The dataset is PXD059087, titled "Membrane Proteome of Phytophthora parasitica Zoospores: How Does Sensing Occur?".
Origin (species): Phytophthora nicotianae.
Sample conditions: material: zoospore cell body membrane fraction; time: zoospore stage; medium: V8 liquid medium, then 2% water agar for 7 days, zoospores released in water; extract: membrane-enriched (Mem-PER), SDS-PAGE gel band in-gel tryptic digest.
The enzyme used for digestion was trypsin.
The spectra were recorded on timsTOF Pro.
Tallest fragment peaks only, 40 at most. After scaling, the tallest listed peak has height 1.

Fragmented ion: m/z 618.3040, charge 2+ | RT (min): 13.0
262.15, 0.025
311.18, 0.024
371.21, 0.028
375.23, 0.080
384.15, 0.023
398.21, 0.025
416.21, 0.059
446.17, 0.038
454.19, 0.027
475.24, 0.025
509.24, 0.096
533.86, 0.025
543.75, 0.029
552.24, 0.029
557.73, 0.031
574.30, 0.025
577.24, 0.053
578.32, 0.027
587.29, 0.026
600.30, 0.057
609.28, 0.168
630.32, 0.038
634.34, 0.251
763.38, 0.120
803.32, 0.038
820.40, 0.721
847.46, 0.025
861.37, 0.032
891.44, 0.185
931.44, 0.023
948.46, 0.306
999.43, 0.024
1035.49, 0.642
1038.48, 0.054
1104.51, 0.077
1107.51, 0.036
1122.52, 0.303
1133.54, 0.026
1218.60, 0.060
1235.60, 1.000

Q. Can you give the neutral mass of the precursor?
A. The neutral mass is 1234.593 Da, from (m/z − 1.00728) × 2.

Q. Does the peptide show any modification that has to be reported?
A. Yes. Mods: carbamidomethylation on C8.

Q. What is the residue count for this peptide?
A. Peptide length = 12 residues.

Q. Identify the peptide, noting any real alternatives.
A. LSSGAGEC[+57.0215]VISR, very strong

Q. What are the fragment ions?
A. y2 (262.15); y3 (375.23); y5 (634.34); y6 (763.38); y7 (820.40); y8 (891.44); y9 (948.46); y10 (1035.49); y11 (1122.52); b5 (416.21); b9 (861.37); y9-NH3 (931.44); y10-H2O^2 (509.24); y11-H2O (1104.51); prec (1235.60); int. GEC[+57.0215]V (446.17)

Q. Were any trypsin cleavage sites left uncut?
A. Missed cleavages: none.

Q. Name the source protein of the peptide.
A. 1,3-beta-glucan synthase (L915_13679, W2GER1), residues 1513 to 1524 (not unique: other genes encoding it, 3).

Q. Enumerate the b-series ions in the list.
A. b5 and b9.

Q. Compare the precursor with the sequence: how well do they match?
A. The computed m/z is 618.3061; the error is therefore -3.3 ppm.